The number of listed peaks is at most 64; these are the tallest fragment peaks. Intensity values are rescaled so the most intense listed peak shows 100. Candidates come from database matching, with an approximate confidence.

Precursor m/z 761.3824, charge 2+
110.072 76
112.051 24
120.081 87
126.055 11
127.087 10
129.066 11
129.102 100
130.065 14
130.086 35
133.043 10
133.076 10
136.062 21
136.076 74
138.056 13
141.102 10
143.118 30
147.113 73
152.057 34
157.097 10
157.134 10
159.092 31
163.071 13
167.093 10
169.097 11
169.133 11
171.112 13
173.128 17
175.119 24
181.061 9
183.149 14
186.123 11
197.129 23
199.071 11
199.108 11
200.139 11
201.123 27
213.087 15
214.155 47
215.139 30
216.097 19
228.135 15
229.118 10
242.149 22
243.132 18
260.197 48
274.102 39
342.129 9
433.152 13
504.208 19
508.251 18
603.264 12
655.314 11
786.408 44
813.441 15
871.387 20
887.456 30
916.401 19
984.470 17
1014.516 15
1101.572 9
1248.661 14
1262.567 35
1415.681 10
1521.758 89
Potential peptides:
1. [Carbamidomethyl]-ALEHFTDLYDIK (leaning)
Observed mass: 1520.750 Da
Identified fragments: 110.072 (immonium H); 120.081 (immonium F); 129.066 (b1); 129.102 (y1-H2O); 130.086 (y1-NH3); 136.076 (immonium Y); 147.113 (y1); 214.155 (a2); 242.149 (b2); 260.197 (y2); 508.251 (b4); 655.314 (b5); 871.387 (b7); 984.470 (b8); 1014.516 (y8); 1262.567 (b10); 1521.758 (p)

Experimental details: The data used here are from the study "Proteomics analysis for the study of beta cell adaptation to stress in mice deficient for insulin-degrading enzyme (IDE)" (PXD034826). The sample comes from Mus musculus. Sample details: strain: NOD; material: pancreatic islets. The protein sample was treated with trypsin for digestion. Instrument | timsTOF. Fragments with a clear isotope pattern were recalculated as singly charged ions.